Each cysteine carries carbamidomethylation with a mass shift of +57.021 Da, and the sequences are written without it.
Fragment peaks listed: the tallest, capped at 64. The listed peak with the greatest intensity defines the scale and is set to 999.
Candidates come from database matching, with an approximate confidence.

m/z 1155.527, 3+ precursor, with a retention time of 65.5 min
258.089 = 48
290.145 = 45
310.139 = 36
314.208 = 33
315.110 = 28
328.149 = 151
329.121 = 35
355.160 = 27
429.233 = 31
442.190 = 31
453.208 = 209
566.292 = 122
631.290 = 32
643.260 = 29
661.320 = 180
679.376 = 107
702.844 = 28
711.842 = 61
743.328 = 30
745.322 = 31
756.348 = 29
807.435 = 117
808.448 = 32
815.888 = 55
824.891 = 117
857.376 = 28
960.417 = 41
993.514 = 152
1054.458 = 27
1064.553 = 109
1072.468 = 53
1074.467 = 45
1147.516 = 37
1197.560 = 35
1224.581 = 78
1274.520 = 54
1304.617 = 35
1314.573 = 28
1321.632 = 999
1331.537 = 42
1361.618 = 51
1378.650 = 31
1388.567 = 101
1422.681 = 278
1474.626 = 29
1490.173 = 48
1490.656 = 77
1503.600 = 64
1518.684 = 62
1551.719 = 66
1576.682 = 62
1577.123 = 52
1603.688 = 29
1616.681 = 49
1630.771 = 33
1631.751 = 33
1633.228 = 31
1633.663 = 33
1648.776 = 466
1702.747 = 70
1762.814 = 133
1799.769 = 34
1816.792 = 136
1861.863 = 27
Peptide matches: {"SILN[+0.9840]GPCGGSQGGKCEVNPETPCAWQLIYDR": 0.98}
Chemical formula: C146H226N42O50S3; Theoretical neutral mass: 3463.5595 Da; Bonds covered: 21 of 30; Stretches of unproven order: S1-L3, P6-C7, S10-Q11, G12-C15, D30-R31
Labelled peaks:
258.089 = 48 "int(PC)"
290.145 = 45 "y2"
310.139 = 36 "int(PET-H2O)"
314.208 = 33 "b3"
315.110 = 28 "int(GPC)"
328.149 = 151 "int(PET)"
329.121 = 35 "?"
355.160 = 27 "?"
429.233 = 31 "b4"
442.190 = 31 "int(NPET)"
453.208 = 209 "y3"
566.292 = 122 "y4"
631.290 = 32 "?"
643.260 = 29 "int(PCAWQ)"
661.320 = 180 "y10++"
679.376 = 107 "y5"
702.844 = 28 "y11-H2O++"
711.842 = 61 "y11++"
743.328 = 30 "?"
745.322 = 31 "?"
756.348 = 29 "int(PCAWQL)"
807.435 = 117 "y6"
808.448 = 32 "?"
815.888 = 55 "y13-H2O++"
824.891 = 117 "y13++"
857.376 = 28 "b9"
960.417 = 41 "?"
993.514 = 152 "y7"
1054.458 = 27 "b11-H2O"
1064.553 = 109 "y8"
1072.468 = 53 "b11"
1074.467 = 45 "?"
1147.516 = 37 "?"
1197.560 = 35 "?"
1224.581 = 78 "y9"
1274.520 = 54 "?"
1304.617 = 35 "?"
1314.573 = 28 "?"
1321.632 = 999 "y10"
1331.537 = 42 "?"
1361.618 = 51 "y24++"
1378.650 = 31 "?"
1388.567 = 101 "?"
1422.681 = 278 "y11"
1474.626 = 29 "b15"
1490.173 = 48 "y26++"
1490.656 = 77 "?"
1503.600 = 64 "?"
1518.684 = 62 "y27++"
1551.719 = 66 "y12"
1576.682 = 62 "?"
1577.123 = 52 "?"
1603.688 = 29 "b16"
1616.681 = 49 "?"
1630.771 = 33 "y13-H2O"
1631.751 = 33 "y13-NH3"
1633.228 = 31 "?"
1633.663 = 33 "?"
1648.776 = 466 "y13"
1702.747 = 70 "b17"
1762.814 = 133 "y14"
1799.769 = 34 "b18-NH3"
1816.792 = 136 "b18"
1861.863 = 27 "?"

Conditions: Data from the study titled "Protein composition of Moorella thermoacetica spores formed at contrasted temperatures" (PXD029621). Sample source (organism): Moorella thermoacetica ATCC 39073. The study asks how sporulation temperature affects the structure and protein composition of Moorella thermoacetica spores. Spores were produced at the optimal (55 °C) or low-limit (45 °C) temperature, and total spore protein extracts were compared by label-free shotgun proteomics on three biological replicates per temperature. The sample: strain: ATCC 39073; material: spores; treatment: sporulation at 55 °C; medium: meat liver agar; extract: total spore protein extract. The digest was prepared with trypsin. Fragment spectra were generated by HCD and measured on Exactive Plus.